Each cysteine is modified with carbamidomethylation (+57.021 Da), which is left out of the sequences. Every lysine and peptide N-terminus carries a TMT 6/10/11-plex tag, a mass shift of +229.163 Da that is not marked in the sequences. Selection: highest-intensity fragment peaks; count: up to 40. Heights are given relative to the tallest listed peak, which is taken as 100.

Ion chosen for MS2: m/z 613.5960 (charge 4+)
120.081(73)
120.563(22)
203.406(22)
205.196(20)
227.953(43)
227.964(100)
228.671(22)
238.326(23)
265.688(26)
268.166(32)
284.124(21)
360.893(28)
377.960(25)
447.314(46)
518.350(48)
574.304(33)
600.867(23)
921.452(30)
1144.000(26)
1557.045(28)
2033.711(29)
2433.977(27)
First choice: DQTFAEALSEPGLVFVAAK (toss-up, 60%)
Precursor neutral mass: 2450.355 Da
Annotated peaks:
120.08  immonium F
268.17  PGL internal
284.12  EPG internal
447.31  y2+
518.35  y3+
574.30  b3+
921.45  b6+

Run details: Sample species: Drosophila melanogaster. The sample: material: embryos; time: 18-24 h after egg laying; extract: anti-HA immunoprecipitation; mixed conditions: BRWD3-HA IP and Oregon-R control IP, 3 replicates each. The protein sample was treated with trypsin for digestion. Instrument used: Orbitrap Fusion. Fragmentation used: HCD.